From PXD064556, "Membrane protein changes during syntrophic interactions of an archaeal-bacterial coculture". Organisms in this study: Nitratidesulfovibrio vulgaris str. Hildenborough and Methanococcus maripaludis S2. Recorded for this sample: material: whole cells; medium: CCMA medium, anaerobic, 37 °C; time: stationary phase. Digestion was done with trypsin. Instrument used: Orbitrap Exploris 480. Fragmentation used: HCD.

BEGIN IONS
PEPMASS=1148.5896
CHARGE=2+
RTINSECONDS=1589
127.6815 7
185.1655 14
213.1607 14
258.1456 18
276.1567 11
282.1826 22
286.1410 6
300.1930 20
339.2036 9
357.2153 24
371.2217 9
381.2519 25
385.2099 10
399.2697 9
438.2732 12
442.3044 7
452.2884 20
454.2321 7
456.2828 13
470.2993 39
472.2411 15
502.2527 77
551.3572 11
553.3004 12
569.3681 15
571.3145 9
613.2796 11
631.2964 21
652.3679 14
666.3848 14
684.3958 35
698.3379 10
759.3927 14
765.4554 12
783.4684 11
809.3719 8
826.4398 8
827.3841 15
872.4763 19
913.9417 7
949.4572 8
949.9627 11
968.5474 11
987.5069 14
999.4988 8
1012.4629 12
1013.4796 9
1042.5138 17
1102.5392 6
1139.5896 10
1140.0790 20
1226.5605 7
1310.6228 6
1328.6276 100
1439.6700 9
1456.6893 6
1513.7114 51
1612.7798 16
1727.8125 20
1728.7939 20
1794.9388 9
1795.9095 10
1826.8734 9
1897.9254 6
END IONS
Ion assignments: a2 at 185.17; b2 at 213.16; y2-H2O at 258.15; y2 at 276.16; b3-H2O at 282.18; int. AVD at 286.14; b3 at 300.19; int. DLK at 357.22; b4-H2O at 381.25; int. VAVD at 385.21; a5 at 442.30; b5-H2O at 452.29; b5 at 470.30; int. DDLK at 472.24; y4 at 502.25; b6-H2O at 551.36; b6 at 569.37; y5 at 631.30; b7-H2O at 666.38; b7 at 684.40; int. PEDDLK at 698.34; y6 at 759.39; b8-H2O at 765.46; b8 at 783.47; y7 at 872.48; y16++ at 913.94; y17++ at 949.46; y17++ isotope at 949.96; b10 at 968.55; y8 at 987.51; y19++ at 1042.51; y9 at 1102.54; prec-H2O++ at 1139.59; prec-NH3++ at 1140.08; y11-H2O at 1310.62; y11 at 1328.63; y12-NH3 at 1439.67; y12 at 1456.69; y13 at 1513.71; y14 at 1612.78; y15 at 1727.81; b17 at 1794.94; y16 at 1826.87; y17 at 1897.93
Ranking:
  VISVAVDVGQPEDDLKEPEEK, 0.99
Chemical formula: C99H162N24O38
Calculated mass: 2295.1482 Da
Precursor error: +7.2 ppm
Matched intensity: 80%
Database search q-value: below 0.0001
Protein: Argininosuccinate synthase (argG, P61527)
Position in protein: 31-51
Organism: Methanococcus maripaludis
Observed mass: 2295.165 Da